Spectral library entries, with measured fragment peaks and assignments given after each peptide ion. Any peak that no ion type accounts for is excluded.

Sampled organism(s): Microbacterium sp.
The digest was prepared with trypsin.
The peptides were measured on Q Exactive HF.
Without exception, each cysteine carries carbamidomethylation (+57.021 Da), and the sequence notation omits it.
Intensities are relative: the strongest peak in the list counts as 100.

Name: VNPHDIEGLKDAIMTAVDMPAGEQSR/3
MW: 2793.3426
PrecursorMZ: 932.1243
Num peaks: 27
197.0924 5 b2-NH3
214.1190 20 b2
226.1189 4 int(PAG)
235.1193 11 int(PH)
300.1557 9 int(IEG)
311.1716 5 b3
350.1464 10 int(PHD)
420.2333 4 a4
428.2516 4 int(EGLK)
448.2303 4 b4
463.2339 4 int(PHDI)
563.2577 4 b5
576.2762 9 y5
647.3137 10 y6
676.3386 13 b6
744.3644 100 y7
805.3851 11 b7
862.4106 3 b8
875.4058 55 y8
975.4891 24 b9
990.4340 74 y9
1089.4994 49 y10
1160.5426 34 y11
1218.6187 3 b11
1261.5829 38 y12
1392.6261 29 y13
1402.7426 3 b13
Est. probability: 0.99

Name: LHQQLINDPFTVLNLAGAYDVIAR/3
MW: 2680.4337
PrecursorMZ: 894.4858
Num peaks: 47
185.1649 2 int(VL-CO)
200.1396 6 int(IN-CO)
201.1234 4 int(TV)
213.1598 2 int(VL)
217.1336 9 int(PF-CO)
228.1343 13 int(IN)
230.0775 3 int(ND)
245.1287 5 int(PF)
246.1563 8 y2
251.1504 16 b2
257.1251 3 int(QQ)
327.2014 3 int(VLN)
328.1655 29 int(PFT-H2O)
341.2180 5 int(LIN)
343.1627 4 int(IND)
346.1757 8 int(PFT)
359.2397 7 y3
379.2090 9 b3
458.3087 23 y4
507.2687 10 b4
573.3384 9 y5
592.3564 3 a5
620.3524 17 b5
645.3356 5 b11-H2O²⁺
654.3465 3 b11²⁺
694.8701 5 b12-H2O²⁺
733.4355 17 b6
736.3990 19 y6
807.4361 15 y7
847.4750 9 b7
864.4579 100 y8
935.4952 92 y9
944.4904 3 b8-H2O
945.4810 6 b8-NH3
962.5054 32 b8
1048.5797 24 y10
1145.5967 8 y11-NH3
1162.6223 44 y11
1206.6285 7 b10
1258.6820 7 y12-NH3
1275.7032 19 y12
1289.6632 9 b11-H2O
1307.6782 4 b11
1357.7457 3 y13-NH3
1374.7694 5 y13
1388.7296 4 b12-H2O
1406.7450 6 b12
Est. probability: 0.99

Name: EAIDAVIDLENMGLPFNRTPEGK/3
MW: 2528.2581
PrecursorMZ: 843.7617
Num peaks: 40
183.0766 24 b2-H2O
185.1286 7 int(AI)
187.0713 15 int(DA)
201.0869 72 b2
204.1345 26 y2
227.1031 4 int(PE)
229.1180 32 int(ID)
243.1362 3 int(LE)
244.0919 3 int(EN)
246.0898 4 int(NM)
268.1650 18 int(GLP)
286.1389 20 int(DAV)
296.1609 21 b3-H2O
300.1548 37 int(AID)
303.1117 4 int(NMG)
314.1718 4 b3
342.2026 7 int(IDL)
357.1772 3 int(LEN)
399.2238 10 int(IDAV)
411.1874 56 b4-H2O
429.1978 9 b4
430.2286 28 y4
482.2235 39 b5-H2O
500.2310 13 b5
531.2786 3 y5
581.2916 9 b6-H2O
599.3098 9 b6
687.3826 3 y6
851.9293 3 y15²⁺
948.4921 4 y8
1027.5387 7 y9-H2O
1028.5184 11 y9-NH3
1045.5427 100 y9
1158.6248 7 y10
1215.6515 27 y11
1346.6841 4 y12
1460.7218 14 y13
1589.7625 4 y14
1817.9055 3 y16
1818.8947 5 y16 M+1
Est. probability: 0.99

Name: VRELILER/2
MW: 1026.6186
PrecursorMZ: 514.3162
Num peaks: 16
72.0815 56 immonium V
84.0452 6 immonium E-H2O
86.0969 61 immonium L/I
102.0553 6 immonium E
112.0872 14 immonium R-NH3
158.0923 6 y1-NH3
175.1190 100 y1
239.1503 21 b2-NH3
481.2782 6 b4-NH3
530.3304 7 y4
611.3912 18 b5
643.4213 14 y5
724.4780 15 b6
772.4540 26 y6
825.5266 6 a7
853.5197 22 b7
Est. probability: 0.99